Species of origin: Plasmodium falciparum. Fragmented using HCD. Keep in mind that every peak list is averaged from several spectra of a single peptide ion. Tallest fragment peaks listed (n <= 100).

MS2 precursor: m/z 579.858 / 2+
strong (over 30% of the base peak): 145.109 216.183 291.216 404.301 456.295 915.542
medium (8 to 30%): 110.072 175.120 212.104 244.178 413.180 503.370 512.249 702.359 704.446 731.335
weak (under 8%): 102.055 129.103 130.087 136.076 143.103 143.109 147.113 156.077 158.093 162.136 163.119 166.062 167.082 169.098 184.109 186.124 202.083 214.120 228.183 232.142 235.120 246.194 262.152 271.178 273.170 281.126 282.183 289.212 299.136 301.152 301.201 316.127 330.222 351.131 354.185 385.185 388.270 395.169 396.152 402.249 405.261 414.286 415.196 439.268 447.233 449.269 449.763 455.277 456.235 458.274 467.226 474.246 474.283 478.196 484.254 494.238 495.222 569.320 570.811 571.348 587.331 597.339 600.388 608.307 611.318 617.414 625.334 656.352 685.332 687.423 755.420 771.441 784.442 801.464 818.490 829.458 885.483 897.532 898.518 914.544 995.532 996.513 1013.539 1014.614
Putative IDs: {"(itraq4)-VPNSNVIK(itraq4)": "99%"}
Formula: C46[13C]6H91N13[15N]2O14; Matched intensity: 58%; Bond coverage: 7 of 7; Residues whose order the peaks leave open: none
Labelled peaks:
- tag ion, 145.109
- a1, 216.183
- b1, 244.178
- internal PNS-18, 281.126
- y1, 291.216
- internal PNS, 299.136
- internal SNV, 301.152
- internal NSN, 316.127
- y2, 404.301
- internal PNSN, 413.180
- internal NSNV, 415.196
- y7-18^2+, 449.269
- y7-17^2+, 449.763
- b3, 455.277
- y7^2+, 458.274
- y3, 503.370
- internal PNSNV, 512.249
- p-17^2+, 571.348
- y4-17, 600.388
- y4, 617.414
- internal PNSNVI, 625.334
- b5, 656.352
- y5-17, 687.423
- y5, 704.446
- b6, 755.420
- y6-17, 801.464
- y6, 818.490
- y7-18, 897.532
- y7-17, 898.518
- y7, 915.542